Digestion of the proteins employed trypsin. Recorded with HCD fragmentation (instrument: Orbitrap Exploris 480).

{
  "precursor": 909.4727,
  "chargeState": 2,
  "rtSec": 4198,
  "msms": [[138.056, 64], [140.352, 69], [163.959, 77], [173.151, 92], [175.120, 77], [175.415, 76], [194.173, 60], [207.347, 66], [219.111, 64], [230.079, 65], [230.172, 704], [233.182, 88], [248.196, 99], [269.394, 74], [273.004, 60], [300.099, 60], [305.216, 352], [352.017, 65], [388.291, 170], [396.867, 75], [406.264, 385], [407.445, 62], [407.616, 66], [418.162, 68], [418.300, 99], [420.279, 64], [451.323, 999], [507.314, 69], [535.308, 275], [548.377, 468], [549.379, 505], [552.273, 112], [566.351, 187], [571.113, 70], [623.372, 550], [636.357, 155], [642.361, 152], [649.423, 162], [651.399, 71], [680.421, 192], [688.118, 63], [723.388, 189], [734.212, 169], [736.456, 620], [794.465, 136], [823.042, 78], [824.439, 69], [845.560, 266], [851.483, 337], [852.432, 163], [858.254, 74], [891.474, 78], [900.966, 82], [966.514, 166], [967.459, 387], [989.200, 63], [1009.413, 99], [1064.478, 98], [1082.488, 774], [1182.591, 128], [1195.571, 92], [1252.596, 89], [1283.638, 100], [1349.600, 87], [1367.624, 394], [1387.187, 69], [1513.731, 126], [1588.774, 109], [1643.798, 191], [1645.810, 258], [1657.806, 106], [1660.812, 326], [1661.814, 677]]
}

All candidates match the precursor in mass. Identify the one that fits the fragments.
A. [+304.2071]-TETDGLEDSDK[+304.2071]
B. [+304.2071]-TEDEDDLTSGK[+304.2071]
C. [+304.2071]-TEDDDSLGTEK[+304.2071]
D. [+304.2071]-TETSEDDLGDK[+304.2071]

Option: D; peptide: [+304.2071]-TETSEDDLGDK[+304.2071].

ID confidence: 0.99
Peak identities: y1 = 451.323; b7 = 1082.488; y4 = 736.456; y3 = 623.372; b10 = 1367.624; b6 = 967.459; b1 = 406.264; cleaved tag = 305.216; y5 = 851.483; b2 = 535.308; b4 = 723.388; y2 = 566.351; y6 = 966.514; b5 = 852.432; b3 = 636.357; y8 = 1182.591; y9 = 1283.638; b7-H2O = 1064.478; b8 = 1195.571; b9 = 1252.596; b10-H2O = 1349.600; precursor-NH3²⁺ = 900.966; a5 = 824.439; a2 = 507.314